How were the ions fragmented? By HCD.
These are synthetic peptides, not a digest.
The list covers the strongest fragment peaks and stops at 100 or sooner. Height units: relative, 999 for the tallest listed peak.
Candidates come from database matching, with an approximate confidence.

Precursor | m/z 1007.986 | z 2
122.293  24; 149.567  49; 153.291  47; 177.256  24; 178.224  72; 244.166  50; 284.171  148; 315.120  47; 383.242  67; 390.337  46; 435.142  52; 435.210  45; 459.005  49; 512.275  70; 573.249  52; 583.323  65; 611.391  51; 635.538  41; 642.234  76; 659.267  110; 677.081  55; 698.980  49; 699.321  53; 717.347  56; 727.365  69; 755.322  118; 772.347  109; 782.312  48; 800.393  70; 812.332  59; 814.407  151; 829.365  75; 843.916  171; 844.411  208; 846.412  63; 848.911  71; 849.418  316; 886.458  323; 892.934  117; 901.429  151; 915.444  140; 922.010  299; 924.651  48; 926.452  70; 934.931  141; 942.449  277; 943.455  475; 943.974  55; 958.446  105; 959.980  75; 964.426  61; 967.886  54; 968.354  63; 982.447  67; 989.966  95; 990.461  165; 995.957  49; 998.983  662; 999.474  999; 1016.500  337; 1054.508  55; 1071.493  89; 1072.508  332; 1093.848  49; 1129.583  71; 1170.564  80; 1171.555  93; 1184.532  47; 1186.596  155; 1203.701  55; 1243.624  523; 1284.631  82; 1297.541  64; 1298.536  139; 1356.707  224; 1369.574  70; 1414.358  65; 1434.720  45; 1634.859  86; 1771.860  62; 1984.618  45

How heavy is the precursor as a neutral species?
From (m/z − 1.00728) × 2 we get 2013.957 Da.

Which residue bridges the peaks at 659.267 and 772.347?
Taking the difference yields 113.080, in agreement with leucine or isoleucine (L/I), residue mass 113.084.

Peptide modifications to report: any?
Negative.

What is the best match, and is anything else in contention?
1. VNDSNELGGLTTSGSAEVHK, 99%

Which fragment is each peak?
{"y2": 284.171, "y3": 383.242, "y4": 512.275, "y5": 583.323, "b6-17": 642.234, "b6": 659.267, "y7": 727.365, "b7-17": 755.322, "b7": 772.347, "y16^2": 800.393, "b8-17": 812.332, "y8": 814.407, "b8": 829.365, "y17^2": 843.916, "y17^2 isotope": 844.411, "y18^2": 901.429, "y9": 915.444, "b19^2": 934.931, "y19^2": 958.446, "b10-17": 982.447, "precursor-18^2": 998.983, "b10": 999.474, "y10": 1016.500, "y11": 1129.583, "b12-17": 1184.532, "y12": 1186.596, "y13": 1243.624, "y14": 1356.707}

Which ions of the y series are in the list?
y2, y3, y4, y5, y7, y8, y9, y10, y11, y12, y13, y14, y16, y17, y18 and y19.

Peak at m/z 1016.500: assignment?
The signal at m/z 1016.500 is annotated y10: the last 10 residues (TTSGSAEVHK), charge 1+.

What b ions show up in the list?
b6, b7, b8, b10 and b19.